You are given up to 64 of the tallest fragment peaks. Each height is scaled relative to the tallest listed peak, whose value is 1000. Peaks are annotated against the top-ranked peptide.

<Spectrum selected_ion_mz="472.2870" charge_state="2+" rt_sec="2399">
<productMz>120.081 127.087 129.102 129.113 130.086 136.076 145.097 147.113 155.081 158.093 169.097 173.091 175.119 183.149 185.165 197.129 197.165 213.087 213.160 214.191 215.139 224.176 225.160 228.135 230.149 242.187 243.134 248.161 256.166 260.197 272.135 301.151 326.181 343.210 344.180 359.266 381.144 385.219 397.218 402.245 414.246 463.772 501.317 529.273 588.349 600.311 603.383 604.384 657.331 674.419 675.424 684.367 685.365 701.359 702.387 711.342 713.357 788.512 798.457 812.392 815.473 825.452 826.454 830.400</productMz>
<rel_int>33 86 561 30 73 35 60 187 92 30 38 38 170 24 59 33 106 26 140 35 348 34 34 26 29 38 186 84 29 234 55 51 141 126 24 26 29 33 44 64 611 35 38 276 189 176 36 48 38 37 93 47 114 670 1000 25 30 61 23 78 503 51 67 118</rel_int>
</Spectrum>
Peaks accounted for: 175.119 y1 +R, 402.245 y3 +IN, 501.317 y4 +V, 588.349 y5 +S, 702.387 y6 +N, 815.473 y7 +I, 242.187 b2 +KI, 158.093 y1-NH3, 272.135 y2-NH3, 385.219 y3-NH3, 684.367 y6-H2O, 685.365 y6-NH3, 798.457 y7-NH3, 224.176 b2-H2O, 225.160 b2-NH3, 214.191 a2, 463.772 parent-NH3++, 301.151 int. NSV, 129.113 imm R
First choice: KINSVINR
Est. probability: 99%
Modified residues: none; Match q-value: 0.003; Precursor neutral mass: 942.559 Da; Order not fixed by the main ion series: I6-N7

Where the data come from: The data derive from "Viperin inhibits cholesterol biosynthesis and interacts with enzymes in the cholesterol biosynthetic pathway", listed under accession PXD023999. The sample analysed here came from Homo sapiens. Recorded for this sample: strain: HEK293T; material: cells; genotype: 3x-FLAG-viperin overexpression; treatment: anti-FLAG pull-down; extract: anti-FLAG immunoprecipitation. Proteolysis: trypsin. Instrument: Orbitrap Fusion; fragmentation: HCD.